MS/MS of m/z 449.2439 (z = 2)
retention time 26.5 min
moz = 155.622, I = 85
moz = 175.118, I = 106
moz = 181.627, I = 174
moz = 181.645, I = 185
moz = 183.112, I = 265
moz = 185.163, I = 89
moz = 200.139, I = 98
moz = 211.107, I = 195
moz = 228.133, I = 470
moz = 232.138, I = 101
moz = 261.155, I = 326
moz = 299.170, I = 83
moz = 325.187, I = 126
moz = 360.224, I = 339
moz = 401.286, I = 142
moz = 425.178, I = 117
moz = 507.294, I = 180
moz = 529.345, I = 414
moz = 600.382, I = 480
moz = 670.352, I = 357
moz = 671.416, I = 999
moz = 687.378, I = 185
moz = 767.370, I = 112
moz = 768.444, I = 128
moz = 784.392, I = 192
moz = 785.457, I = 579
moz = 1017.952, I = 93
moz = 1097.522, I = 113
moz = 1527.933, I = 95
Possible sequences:
1) LNYFVGGK 99%
Mods: none | Elemental formula: C43H64N10O11 | Precursor error: -2.6 ppm | Share of listed intensity explained: 35% | Bond coverage: 5 of 7 | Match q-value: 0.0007 | Protein's organism: Saccharomyces cerevisiae | Neutral mass: 896.473 Da | Residues the ladder does not order: G6-K8
Assigned peaks: 200.139 [a2], 211.107 [b2-NH3], 228.133 [b2], 261.155 [y3], 360.224 [y4], 425.178 [internal NYF], 507.294 [y5], 670.352 [y6], 767.370 [y7-NH3], 784.392 [y7]

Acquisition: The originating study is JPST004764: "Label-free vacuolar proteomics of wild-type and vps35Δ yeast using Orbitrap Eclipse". The sample under study is from Saccharomyces cerevisiae. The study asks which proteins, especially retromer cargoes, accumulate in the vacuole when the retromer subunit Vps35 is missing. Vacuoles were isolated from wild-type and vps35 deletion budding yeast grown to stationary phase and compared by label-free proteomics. Vacuole isolation from stationary-phase cells; digestion with the Preomics iST kit; label-free DDA on an Orbitrap Eclipse with FAIMS (-45/-65 V); Proteome Discoverer search against UniProt yeast, 1% FDR. Sample conditions: strain: BY4741; material: isolated vacuoles; genotype: vps35 deletion; time: stationary phase. The enzyme used for digestion was trypsin. Spectra were acquired by HCD fragmentation; the instrument was Orbitrap Eclipse.